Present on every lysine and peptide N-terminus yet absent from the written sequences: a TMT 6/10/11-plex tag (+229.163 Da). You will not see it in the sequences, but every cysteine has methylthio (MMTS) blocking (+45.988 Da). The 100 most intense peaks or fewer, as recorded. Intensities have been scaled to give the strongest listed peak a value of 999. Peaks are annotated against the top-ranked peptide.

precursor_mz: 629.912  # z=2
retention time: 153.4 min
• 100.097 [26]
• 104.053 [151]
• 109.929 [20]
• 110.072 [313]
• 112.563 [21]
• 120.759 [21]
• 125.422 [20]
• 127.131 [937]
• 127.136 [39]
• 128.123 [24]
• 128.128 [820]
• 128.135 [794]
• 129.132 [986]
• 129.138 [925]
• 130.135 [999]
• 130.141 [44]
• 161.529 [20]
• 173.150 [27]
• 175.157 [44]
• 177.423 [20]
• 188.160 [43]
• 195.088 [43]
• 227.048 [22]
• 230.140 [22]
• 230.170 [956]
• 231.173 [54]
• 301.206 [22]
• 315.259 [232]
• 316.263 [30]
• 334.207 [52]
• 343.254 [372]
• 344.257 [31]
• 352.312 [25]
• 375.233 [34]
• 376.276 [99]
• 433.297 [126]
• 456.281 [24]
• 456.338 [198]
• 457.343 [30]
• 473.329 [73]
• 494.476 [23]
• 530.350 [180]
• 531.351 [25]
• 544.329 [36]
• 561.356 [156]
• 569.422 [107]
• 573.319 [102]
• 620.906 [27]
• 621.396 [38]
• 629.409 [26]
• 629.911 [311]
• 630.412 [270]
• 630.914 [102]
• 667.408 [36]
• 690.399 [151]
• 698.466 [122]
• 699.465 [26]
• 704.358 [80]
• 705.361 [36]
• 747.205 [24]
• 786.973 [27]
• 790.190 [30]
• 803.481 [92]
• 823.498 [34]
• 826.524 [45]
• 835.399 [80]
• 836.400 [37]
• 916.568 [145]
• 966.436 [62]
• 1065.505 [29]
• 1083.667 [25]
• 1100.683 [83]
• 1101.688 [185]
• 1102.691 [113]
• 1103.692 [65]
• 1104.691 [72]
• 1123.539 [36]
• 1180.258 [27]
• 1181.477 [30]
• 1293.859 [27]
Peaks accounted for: 130.135 (reporter ion), 129.132 (reporter ion), 230.170 (intact tag), 127.131 (reporter ion), 129.138 (reporter ion), 128.128 (reporter ion), 128.135 (reporter ion), 343.254 (b1), 629.911 (prec²⁺), 630.412 (prec²⁺ M+1), 315.259 (a1), 456.338 (b2), 561.356 (y3), 690.399 (y4), 916.568 (y6), 433.297 (y2), 698.466 (b4), 569.422 (b3), 630.914 (prec²⁺ M+2), 376.276 (y1), 803.481 (y5), 231.173 (intact tag M+1), 826.524 (b5), 130.141 (reporter ion), 127.136 (reporter ion), 621.396 (prec-NH3²⁺), 544.329 (y3-NH3), 344.257 (b1 M+1), 457.343 (b2 M+1), 316.263 (a1 M+1), 620.906 (prec-H2O²⁺), 699.465 (b4 M+1), 128.123 (reporter ion)
Top hit: LIIEQGK
Probability: 55%
Next best: LIEIQGK - 20%
Probably mixed in: AGTNMMMVGVHGPK (3+, m/z 630.01): 473.329 (y2), 530.350 (y3), 573.319 (b4), 667.408 (y4), 704.358 (b5), 823.498 (y6), 835.399 (b6), 966.436 (b7), 1065.505 (b8)

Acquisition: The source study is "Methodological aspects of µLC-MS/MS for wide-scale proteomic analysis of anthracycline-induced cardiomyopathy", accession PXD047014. Species sampled: Oryctolagus cuniculus. The study tests whether microflow LC-MS/MS can replace nanoflow LC-MS/MS for deep TMT-based proteomics, applied to rabbit left ventricular myocardium from severe daunorubicin-induced cardiomyopathy. Three daunorubicin-treated and three saline control rabbits were TMT-labelled, pooled, and analysed after 1D or 2D (high-pH fractionation) separation. Recorded for this sample: strain: New Zealand White; material: left ventricular myocardium; tmt channels: daunorubicin-treated and saline control, 3 animals each. Proteins were cut into peptides with trypsin. Fragmentation: HCD; instrument: Q Exactive.